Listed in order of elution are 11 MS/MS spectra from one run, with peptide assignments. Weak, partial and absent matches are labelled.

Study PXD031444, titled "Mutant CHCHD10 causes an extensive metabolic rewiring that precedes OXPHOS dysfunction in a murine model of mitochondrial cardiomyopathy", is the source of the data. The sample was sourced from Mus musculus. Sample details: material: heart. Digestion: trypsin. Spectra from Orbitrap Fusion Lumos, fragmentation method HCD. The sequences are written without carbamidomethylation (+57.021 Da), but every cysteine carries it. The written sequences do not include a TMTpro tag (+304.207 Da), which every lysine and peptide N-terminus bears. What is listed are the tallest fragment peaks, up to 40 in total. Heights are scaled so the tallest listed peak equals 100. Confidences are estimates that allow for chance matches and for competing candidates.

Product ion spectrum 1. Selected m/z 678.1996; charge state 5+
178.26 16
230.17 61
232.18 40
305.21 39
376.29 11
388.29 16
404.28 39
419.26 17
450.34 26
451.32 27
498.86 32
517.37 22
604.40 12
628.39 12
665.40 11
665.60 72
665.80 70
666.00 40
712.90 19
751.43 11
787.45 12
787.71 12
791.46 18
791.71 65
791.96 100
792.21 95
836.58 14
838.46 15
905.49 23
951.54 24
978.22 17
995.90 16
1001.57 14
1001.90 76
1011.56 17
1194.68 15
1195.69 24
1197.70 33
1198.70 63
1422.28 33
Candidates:
1. KLGGSLADSYLDEGFLLDKK isolated at M+1 (0.50)
2. WLIEGGPLVVLLDVGASAWALERWK (0.15)
Another sequence also explains some of the peaks.
Fragment annotation (top candidate): whole tag 305.21, y(1) 451.32, y(5)-NH3++ 604.40, b(10)-H2O++ 791.96, b(17)++ 1194.68

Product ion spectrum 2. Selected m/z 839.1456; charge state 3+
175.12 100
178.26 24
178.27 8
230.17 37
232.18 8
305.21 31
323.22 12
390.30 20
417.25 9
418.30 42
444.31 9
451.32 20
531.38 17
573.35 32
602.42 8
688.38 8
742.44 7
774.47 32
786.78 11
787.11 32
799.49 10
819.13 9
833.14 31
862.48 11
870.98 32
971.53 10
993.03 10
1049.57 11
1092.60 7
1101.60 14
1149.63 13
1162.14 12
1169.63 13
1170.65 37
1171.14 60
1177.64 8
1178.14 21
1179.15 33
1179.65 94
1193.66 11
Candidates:
1. ILAGDKNYITEDELRR isolated at M+1 (0.99)
Chemical formula: C98[13C]14H186N26[15N]4O34; Theoretical neutral mass: 2513.4099 Da
Fragment annotation: y(1) 175.12, whole tag 305.21, a(1) 390.30, b(1) 418.30, y(3) 444.31, b(2) 531.38, y(4) 573.35, b(3) 602.42, y(5) 688.38, b(8)++ 742.44, b(5) 774.47, p-NH3+++ 833.14, y(11)-NH3++ 862.48, y(11)++ 870.98, b(14)++ 1092.60, b(15)-NH3++ 1162.14, b(15)++ 1170.65, b(15)++ isotope 1171.14

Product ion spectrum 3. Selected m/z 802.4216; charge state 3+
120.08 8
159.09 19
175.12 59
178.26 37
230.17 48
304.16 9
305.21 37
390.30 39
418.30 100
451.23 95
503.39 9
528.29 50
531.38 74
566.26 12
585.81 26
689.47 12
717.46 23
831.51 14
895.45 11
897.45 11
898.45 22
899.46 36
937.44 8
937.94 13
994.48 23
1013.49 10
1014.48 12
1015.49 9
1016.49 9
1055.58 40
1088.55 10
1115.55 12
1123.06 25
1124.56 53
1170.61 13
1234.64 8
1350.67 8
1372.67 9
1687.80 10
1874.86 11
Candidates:
1. LLWNSNSDDGKDFER isolated at M+1 (0.98)
Chemical formula: C93[13C]14H164N24[15N]4O34; Theoretical neutral mass: 2403.2316 Da
Fragment annotation: immonium F 120.08, immonium W 159.09, y(1) 175.12, y(2) 304.16, whole tag 305.21, a(1) 390.30, b(1) 418.30, y(3) 451.23, a(2) 503.39, y(6)++ 528.29, b(2) 531.38, y(4) 566.26, y(7)++ 585.81, a(3) 689.47, b(3) 717.46, b(4) 831.51, y(13)++ 937.44, y(13)++ isotope 937.94, y(6) 1055.58, y(7) 1170.61, b(8) 1234.64, y(9) 1372.67

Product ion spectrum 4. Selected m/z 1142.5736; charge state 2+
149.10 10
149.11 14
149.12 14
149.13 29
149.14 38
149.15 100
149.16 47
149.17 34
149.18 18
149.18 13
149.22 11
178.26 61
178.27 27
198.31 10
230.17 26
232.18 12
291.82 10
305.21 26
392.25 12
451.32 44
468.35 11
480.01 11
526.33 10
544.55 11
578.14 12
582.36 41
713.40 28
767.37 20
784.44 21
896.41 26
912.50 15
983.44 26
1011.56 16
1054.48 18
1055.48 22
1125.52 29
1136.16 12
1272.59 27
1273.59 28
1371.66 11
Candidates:
1. SCTNESAAFVQAMMK isolated at M+1 (0.99)
Chemical formula: C84[13C]14H161N21[15N]4O30S3; Theoretical neutral mass: 2282.1354 Da
Fragment annotation: whole tag 305.21, b(1) 392.25, y(1) 451.32, y(2) 582.36, y(3) 713.40, b(4) 767.37, y(4) 784.44, b(5) 896.41, y(5) 912.50, b(6) 983.44, y(6) 1011.56, b(7) 1054.48, b(7) isotope 1055.48, b(8) 1125.52, b(9) 1272.59, b(9) isotope 1273.59, b(10) 1371.66

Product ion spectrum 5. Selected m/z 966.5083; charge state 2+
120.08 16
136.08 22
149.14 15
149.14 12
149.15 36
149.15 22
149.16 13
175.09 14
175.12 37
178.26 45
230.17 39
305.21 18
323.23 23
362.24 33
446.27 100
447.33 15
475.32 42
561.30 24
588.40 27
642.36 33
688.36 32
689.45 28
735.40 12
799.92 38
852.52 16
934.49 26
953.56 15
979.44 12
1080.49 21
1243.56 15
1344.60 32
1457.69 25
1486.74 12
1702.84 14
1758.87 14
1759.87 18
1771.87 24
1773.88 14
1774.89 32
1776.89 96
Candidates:
1. GLLTYTSW[+15.9949]EDALSR (0.70)
Fragment annotation: immonium Y 136.08, y(1) 175.12, whole tag 305.21, b(1) 362.24, y(4) 446.27, a(2) 447.33, b(2) 475.32, y(5) 561.30, b(3) 588.40, b(4) 689.45, b(5) 852.52, b(6) 953.56, y(8) 979.44, y(9) 1080.49, y(10) 1243.56, y(11) 1344.60, y(12) 1457.69, b(10) 1486.74

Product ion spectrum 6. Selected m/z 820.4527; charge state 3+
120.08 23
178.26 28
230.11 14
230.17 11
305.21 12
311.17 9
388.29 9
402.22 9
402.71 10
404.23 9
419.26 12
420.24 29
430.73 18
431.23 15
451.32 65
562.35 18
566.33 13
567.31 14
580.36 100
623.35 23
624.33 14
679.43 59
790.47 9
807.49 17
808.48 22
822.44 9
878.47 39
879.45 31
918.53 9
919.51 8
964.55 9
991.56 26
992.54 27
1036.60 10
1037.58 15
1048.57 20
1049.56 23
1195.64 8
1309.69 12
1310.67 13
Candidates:
1. NFGPTGIGFGGLTQQ[+0.9840]VEK (0.50)
2. NFGPTGIGFGGLTQ[+0.9840]QVEK (0.35)
3. N[+0.9840]FGPTGIGFGGLTQQVEK (0.10)
The site of the modification is ambiguous.
Fragment annotation (top candidate): immonium F 120.08, int(TQ) 230.11, whole tag 305.21, b(1) 419.26, y(1) 451.32, y(2)-H2O 562.35, b(2) 566.33, y(2) 580.36, b(3) 623.35, y(3) 679.43, y(4)-H2O 790.47, y(4) 808.48, b(6) 878.47, y(5)-H2O 918.53, y(5)-NH3 919.51, b(7) 991.56, y(6) 1037.58, b(8) 1048.57, b(9) 1195.64, b(11) 1309.69

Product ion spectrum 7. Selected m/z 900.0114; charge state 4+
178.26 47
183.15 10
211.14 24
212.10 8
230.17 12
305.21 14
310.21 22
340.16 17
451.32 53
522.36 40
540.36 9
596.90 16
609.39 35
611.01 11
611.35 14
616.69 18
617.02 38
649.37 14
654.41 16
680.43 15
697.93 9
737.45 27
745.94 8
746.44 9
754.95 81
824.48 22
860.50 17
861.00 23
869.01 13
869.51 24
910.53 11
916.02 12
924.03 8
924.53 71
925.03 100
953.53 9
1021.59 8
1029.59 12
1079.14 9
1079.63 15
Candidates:
1. TKQLIDSNPNQPLVILEMESGASAK isolated at M+1 (0.99)
Chemical formula: C139[13C]21H270N34[15N]6O49S; Theoretical neutral mass: 3595.0113 Da
Fragment annotation: int(PL-CO) 183.15, int(PL) 211.14, int(NP) 212.10, whole tag 305.21, int(PLV) 310.21, int(PNQ) 340.16, y(1) 451.32, y(2) 522.36, b(4)++ 540.36, b(5)++ 596.90, y(3) 609.39, int(PNQPLV) 649.37, b(6)++ 654.41, y(4) 680.43, b(7)++ 697.93, y(5) 737.45, b(8)-H2O++ 745.94, b(8)-NH3++ 746.44, b(8)++ 754.95, y(6) 824.48, b(10)++ 860.50, b(10)++ isotope 861.00, b(11)-NH3++ 916.02, b(11)++ 924.53, b(11)++ isotope 925.03, y(7) 953.53, b(13)++ 1029.59, b(14)++ 1079.14, b(14)++ isotope 1079.63

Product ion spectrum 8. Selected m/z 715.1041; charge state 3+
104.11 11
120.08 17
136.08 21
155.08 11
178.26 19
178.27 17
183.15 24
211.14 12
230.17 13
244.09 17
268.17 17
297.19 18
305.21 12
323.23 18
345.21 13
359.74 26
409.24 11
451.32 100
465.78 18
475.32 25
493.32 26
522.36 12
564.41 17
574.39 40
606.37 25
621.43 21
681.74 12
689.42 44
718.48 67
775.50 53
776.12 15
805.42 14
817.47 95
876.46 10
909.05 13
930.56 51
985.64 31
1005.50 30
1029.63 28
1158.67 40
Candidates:
1. GLVDQLVEPLGPGIK (0.99)
Chemical formula: C86[13C]14H169N19[15N]4O27; Theoretical neutral mass: 2142.2909 Da; Termini: one end was not made by the enzyme
Fragment annotation: int(GP) 155.08, int(PL-CO) 183.15, int(PL) 211.14, int(DQ) 244.09, int(PLG) 268.17, whole tag 305.21, y(4)++ 359.74, y(1) 451.32, b(2) 475.32, y(7)++ 493.32, y(2) 564.41, b(3) 574.39, y(3) 621.43, b(4) 689.42, y(4) 718.48, y(5) 775.50, b(5) 817.47, b(6) 930.56, y(7) 985.64, b(7) 1029.63, b(8) 1158.67

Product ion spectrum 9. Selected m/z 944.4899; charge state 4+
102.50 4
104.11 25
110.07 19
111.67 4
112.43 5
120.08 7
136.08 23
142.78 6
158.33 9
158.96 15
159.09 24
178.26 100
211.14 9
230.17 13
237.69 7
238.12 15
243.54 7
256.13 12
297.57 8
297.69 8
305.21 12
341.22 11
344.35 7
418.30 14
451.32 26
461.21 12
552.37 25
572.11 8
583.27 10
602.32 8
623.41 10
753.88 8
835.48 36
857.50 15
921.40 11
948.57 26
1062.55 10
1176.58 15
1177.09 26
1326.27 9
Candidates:
1. IATTSGLYGTNLMEHTEIDHWLEFSATK isolated at M+1 (0.85)
Chemical formula: C157[13C]14H263N37[15N]4O52S; Theoretical neutral mass: 3772.9268 Da
Fragment annotation: immonium H 110.07, immonium F 120.08, immonium Y 136.08, immonium W 159.09, whole tag 305.21, b(1) 418.30, y(1) 451.32, y(2) 552.37, y(3) 623.41, b(6) 835.48, y(5) 857.50, b(7) 948.57, b(19)++ 1176.58, b(19)++ isotope 1177.09

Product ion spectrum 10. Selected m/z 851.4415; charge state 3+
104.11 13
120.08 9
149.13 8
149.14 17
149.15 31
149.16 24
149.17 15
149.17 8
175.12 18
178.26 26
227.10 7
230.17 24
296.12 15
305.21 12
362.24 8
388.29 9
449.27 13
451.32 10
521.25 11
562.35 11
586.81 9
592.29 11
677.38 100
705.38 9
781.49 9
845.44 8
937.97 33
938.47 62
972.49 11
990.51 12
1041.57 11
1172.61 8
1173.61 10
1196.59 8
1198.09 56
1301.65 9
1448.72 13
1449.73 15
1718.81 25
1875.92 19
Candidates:
1. GSLDPESIFEMMESSKR isolated at M+1 (0.99)
Chemical formula: C97[13C]14H181N23[15N]4O36S2; Theoretical neutral mass: 2550.2955 Da
Fragment annotation: immonium F 120.08, y(1) 175.12, whole tag 305.21, b(1) 362.24, b(2) 449.27, b(3) 562.35, y(7)++ 586.81, b(4) 677.38, y(4) 781.49, p-NH3+++ 845.44, y(13)++ 937.97, y(13)++ isotope 938.47, b(7)-H2O 972.49, b(7) 990.51, y(6) 1041.57, y(7) 1172.61, y(7) isotope 1173.61, y(8) 1301.65, y(9) 1448.72, y(9) isotope 1449.73

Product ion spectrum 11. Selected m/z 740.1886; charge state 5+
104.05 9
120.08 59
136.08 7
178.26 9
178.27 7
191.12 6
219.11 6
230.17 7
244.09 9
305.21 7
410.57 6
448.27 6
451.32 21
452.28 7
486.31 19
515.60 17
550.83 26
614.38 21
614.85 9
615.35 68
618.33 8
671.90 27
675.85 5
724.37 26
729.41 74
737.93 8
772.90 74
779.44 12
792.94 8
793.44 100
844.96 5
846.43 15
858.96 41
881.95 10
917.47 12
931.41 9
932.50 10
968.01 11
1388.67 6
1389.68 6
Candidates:
1. FSKEEIDQMFAAFPPDVTGNLDYK with a sodium ion in place of a proton (+21.982 Da); the site is not settled (0.90)
Fragment annotation: immonium M 104.05, immonium F 120.08, immonium Y 136.08, int(FA-CO) 191.12, int(FA) 219.11, int(DQ) 244.09, whole tag 305.21, y(1) 451.32, b(1) 452.28, b(3)++ 486.31, b(4)++ 550.83, y(2) 614.38, b(5)++ 615.35, b(6)++ 671.90, y(9)++ 675.85, y(10)++ 724.37, y(3) 729.41, y(11)++ 772.90, b(8)++ 793.44, y(12)++ 846.43, b(9)++ 858.96, y(13)++ 881.95, y(14)++ 917.47, b(10)++ 932.50, b(11)++ 968.01